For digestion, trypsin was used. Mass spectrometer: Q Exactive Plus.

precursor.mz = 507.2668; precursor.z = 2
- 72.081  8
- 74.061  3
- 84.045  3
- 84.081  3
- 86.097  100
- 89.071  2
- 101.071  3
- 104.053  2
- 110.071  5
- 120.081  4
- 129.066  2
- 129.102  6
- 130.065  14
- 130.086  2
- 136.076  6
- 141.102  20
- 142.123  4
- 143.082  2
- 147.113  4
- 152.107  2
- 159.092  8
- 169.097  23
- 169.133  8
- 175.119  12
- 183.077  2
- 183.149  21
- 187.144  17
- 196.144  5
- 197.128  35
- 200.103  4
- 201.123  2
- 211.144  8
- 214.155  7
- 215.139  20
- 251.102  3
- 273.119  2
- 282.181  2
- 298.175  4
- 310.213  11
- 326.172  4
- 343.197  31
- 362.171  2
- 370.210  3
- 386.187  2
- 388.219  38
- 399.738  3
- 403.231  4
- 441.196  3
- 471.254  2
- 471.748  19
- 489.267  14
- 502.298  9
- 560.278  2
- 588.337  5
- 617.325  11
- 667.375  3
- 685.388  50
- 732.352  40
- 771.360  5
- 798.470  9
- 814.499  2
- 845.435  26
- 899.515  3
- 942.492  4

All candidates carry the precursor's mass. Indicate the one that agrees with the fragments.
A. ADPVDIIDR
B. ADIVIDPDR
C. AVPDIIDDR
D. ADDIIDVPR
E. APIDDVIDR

The answer is APIDDVIDR, option E.

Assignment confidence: high, 99%
Interpreted peaks:
72.08 imm(V)
86.10 imm(L/I)
141.10 a2
169.10 b2
175.12 y1
183.15 PI-CO internal
211.14 PI internal
273.12 y2-NH3
282.18 b3
326.17 PID internal
403.23 y3
441.20 PIDD internal
471.75 y8^2
502.30 y4
617.33 y5
732.35 y6
845.44 y7
942.49 y8
Probably co-isolated: LTLPVTPGSK, charge 2, m/z 506.81; its peaks: y1 147.11, b2 215.14, y4 388.22, y5 489.27, y6 588.34, y7 685.39, y8 798.47, y9 899.52